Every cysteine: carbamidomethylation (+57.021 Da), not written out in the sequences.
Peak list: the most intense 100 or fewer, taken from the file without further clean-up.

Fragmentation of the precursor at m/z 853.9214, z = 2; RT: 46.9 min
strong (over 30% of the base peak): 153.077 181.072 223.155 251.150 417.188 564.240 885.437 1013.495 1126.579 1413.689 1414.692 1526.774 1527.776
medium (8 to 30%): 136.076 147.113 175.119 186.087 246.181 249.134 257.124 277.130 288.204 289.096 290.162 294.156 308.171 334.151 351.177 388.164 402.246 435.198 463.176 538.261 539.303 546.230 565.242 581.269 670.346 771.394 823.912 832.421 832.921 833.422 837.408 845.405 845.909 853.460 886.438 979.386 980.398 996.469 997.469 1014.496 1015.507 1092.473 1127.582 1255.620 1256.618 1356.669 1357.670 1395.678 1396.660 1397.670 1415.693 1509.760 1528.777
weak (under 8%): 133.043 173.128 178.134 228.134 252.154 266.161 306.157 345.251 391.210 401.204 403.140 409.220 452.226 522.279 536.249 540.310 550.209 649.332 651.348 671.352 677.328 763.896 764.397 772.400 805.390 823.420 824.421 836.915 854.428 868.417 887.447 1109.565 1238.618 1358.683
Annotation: 175.119 is y1; 288.204 is y2; 402.246 is y3; 539.303 is y4; 670.346 is y5; 771.394 is y6; 885.437 is y7; 1013.495 is y8; 1126.579 is y9; 1255.620 is y10; 1356.669 is y11; 1413.689 is y12; 1526.774 is y13; 763.896 is y13 2+; 181.072 is b1; 294.156 is b2; 351.177 is b3; 452.226 is b4; 581.269 is b5; 522.279 is y4-NH3; 868.417 is y7-NH3; 996.469 is y8-NH3; 1395.678 is y12-H2O; 1396.660 is y12-NH3; 1509.760 is y13-NH3; 805.390 is b7-NH3; 153.077 is a1; 266.161 is a2; 845.405 is prec-NH3 2+; 228.134 is internal NI; 401.204 is internal LGTE; 540.310 is y4 isotope; 671.352 is y5 isotope; 764.397 is y13 2+ isotope; 772.400 is y6 isotope; 845.909 is prec-NH3 2+ isotope; 886.438 is y7 isotope; 887.447 is y7 2nd isotope; 997.469 is y8-NH3 isotope; 1014.496 is y8 isotope; 1015.507 is y8 2nd isotope; 1127.582 is y9 isotope; 1256.618 is y10 isotope; 1357.670 is y11 isotope; 1358.683 is y11 2nd isotope; 1397.670 is y12-NH3 isotope; 1414.692 is y12 isotope; 1415.693 is y12 2nd isotope; 1527.776 is y13 isotope; 1528.777 is y13 2nd isotope
Top hit: (+43.01)-HLGTEIQNTMHNIR
Probability: 99%
Precursor mass error: -2.1 ppm
Matched intensity: 61%
Backbone bonds with an ion: 13 of 13
Protein match: TBC1 domain family member 2A (TBC1D2, Q9BYX2)
Taxon: Homo sapiens
Measured neutral mass: 1705.828 Da
Order taken from the database: none

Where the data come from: The material is from Homo sapiens. Sample details: clinical group: histologically normal; time: adult; material: monocytes; extract: basic reversed-phase peptide fractionation; method: basic reversed-phase fractionation, LTQ Orbitrap Elite; fraction: 12. The peptides result from digestion with trypsin. Which fragmentation method? HCD.